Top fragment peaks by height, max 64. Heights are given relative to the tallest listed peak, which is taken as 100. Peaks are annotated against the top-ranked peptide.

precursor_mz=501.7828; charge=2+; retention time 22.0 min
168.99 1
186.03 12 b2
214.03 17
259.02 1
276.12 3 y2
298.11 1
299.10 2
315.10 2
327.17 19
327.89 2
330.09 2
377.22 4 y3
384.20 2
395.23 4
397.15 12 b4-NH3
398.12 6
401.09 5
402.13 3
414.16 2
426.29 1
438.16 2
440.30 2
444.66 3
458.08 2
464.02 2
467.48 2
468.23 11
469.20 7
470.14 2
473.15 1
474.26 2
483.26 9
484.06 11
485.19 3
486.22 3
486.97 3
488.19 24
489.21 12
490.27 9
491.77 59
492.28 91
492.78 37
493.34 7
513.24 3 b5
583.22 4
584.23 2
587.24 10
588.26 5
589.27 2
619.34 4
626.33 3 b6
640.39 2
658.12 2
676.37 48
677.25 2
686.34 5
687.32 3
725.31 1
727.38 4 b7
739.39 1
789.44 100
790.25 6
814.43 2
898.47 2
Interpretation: QGEVVLTTR
Reliability: 85%
Alternatives: another sequence or form (prob. 15%)
Modifications: none
Calculated mass: 1001.5506 Da
Error: +0.5 ppm
Matched intensity: 7%
Protein's organism: Homo sapiens
Precursor neutral mass: 1001.551 Da
Order taken from the database: Q1-G2, E3-V5, T8-R9

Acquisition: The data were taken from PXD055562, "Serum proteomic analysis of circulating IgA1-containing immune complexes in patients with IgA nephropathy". The sample under study is from Homo sapiens. Recorded for this sample: material: blood serum; extract: polymeric IgA1 fraction. The sample was digested using trypsin. Instrument = LTQ Orbitrap Velos. Fragment tolerance: 0.5 m/z.